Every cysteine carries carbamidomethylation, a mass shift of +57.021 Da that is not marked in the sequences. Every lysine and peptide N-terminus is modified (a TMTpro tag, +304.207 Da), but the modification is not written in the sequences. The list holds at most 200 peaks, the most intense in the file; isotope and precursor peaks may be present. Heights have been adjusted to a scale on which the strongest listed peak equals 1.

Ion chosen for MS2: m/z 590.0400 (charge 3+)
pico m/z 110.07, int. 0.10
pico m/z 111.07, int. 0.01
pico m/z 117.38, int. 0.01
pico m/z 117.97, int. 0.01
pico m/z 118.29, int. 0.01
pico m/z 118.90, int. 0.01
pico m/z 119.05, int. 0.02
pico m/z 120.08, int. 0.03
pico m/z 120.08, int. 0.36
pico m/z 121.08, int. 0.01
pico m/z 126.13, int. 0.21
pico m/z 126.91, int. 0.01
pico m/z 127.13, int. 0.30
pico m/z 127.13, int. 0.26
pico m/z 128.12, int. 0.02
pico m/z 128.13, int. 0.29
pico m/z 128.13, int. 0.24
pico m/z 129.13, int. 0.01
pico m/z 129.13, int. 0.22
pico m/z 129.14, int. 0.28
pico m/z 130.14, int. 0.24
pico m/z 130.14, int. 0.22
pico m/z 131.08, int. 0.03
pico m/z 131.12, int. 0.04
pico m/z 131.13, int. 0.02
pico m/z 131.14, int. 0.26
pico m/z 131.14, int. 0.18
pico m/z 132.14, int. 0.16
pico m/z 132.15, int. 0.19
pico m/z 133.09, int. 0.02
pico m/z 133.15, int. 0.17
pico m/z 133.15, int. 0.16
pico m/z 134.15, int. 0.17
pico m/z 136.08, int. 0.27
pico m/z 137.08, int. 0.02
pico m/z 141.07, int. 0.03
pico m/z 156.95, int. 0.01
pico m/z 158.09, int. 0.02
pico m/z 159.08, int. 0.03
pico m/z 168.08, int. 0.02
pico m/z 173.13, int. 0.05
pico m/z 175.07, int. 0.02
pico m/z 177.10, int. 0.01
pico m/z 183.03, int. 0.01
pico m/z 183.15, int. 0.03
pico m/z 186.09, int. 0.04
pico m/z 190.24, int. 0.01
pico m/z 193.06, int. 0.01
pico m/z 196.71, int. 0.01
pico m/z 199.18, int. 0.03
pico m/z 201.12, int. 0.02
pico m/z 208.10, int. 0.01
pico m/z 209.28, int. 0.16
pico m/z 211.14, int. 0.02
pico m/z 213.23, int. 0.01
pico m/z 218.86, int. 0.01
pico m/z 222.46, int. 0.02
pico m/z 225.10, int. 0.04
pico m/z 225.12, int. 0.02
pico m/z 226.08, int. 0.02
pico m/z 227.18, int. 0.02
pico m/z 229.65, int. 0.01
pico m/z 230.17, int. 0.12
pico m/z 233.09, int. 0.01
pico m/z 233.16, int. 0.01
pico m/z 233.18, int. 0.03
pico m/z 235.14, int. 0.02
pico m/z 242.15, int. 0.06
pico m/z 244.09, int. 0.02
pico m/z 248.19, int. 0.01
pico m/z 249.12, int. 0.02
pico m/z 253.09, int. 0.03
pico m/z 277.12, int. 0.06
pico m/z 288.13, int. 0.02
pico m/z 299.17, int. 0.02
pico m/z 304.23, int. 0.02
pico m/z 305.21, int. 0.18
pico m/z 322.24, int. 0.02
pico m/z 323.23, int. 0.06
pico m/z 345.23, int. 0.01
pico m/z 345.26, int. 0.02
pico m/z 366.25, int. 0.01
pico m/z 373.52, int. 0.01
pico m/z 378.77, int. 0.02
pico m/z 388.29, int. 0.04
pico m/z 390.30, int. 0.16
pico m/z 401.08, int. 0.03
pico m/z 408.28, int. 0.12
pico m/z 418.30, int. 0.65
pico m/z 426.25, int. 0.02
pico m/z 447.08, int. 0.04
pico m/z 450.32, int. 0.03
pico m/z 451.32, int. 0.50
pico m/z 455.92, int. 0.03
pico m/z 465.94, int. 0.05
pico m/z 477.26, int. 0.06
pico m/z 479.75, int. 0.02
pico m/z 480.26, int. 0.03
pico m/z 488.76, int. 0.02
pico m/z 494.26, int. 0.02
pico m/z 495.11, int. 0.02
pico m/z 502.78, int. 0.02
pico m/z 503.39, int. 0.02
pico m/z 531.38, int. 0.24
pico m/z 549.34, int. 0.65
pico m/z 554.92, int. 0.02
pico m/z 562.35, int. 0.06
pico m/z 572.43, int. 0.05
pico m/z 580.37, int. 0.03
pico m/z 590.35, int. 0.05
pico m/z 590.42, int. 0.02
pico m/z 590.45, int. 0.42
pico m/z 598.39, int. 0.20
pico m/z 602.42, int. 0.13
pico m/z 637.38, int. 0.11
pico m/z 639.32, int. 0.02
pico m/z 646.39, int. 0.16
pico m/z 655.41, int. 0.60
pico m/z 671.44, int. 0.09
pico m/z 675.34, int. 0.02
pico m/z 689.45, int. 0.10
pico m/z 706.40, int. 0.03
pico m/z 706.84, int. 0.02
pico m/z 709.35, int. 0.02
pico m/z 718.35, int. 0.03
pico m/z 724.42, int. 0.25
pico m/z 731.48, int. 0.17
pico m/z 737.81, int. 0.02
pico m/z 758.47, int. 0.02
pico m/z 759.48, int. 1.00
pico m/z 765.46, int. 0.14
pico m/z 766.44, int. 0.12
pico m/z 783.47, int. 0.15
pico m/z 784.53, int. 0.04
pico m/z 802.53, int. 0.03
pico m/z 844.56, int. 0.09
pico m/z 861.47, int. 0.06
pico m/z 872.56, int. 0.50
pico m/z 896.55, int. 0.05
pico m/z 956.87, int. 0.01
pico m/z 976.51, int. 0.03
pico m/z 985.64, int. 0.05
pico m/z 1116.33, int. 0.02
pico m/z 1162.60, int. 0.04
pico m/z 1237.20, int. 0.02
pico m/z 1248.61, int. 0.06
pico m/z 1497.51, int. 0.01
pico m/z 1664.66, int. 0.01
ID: IMPLIIQGFK - high
PTMs: only the fixed ones; Chemical formula: C72[13C]14H144N14[15N]4O18S; Mass error: +0.2 ppm; Explained intensity: 69%; Bonds covered: 9 of 9; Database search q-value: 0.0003; Source protein: Selenide, water dikinase 1 (SEPHS1, A0A9F5IMW4); Residues whose order the peaks leave open: none
Marked peaks: 120.08 = immonium F | 121.08 = immonium F M+1 | 126.13 = reporter ion | 127.13 = reporter ion | 127.13 = reporter ion | 128.12 = reporter ion | 128.13 = reporter ion | 128.13 = reporter ion | 129.13 = reporter ion | 129.13 = reporter ion | 129.14 = reporter ion | 130.14 = reporter ion | 130.14 = reporter ion | 131.13 = reporter ion | 131.14 = reporter ion | 131.14 = reporter ion | 132.14 = reporter ion | 132.15 = reporter ion | 133.15 = reporter ion | 133.15 = reporter ion | 134.15 = reporter ion | 158.09 = internal QG-CO | 183.15 = internal PL-CO | 186.09 = internal QG | 199.18 = internal LI-CO | 211.14 = internal PL | 227.18 = internal LI | 242.15 = internal IQ | 299.17 = internal IQG | 305.21 = cleaved tag | 390.30 = a1 | 418.30 = b1 | 451.32 = y1 | 549.34 = b2 | 598.39 = y2 | 646.39 = b3 | 655.41 = y3 | 731.48 = a4 | 759.48 = b4 | 765.46 = y4-H2O | 766.44 = y4-NH3 | 783.47 = y4 | 844.56 = a5 | 872.56 = b5 | 896.55 = y5 | 985.64 = b6

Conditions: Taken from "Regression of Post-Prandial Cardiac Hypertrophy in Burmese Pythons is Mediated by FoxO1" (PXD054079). Taxon: Python bivittatus. Digestion enzyme: trypsin. Instrument used: Q Exactive HF-X. Fragment m/z values are singly charged equivalents where a charge could be assigned, and as recorded otherwise.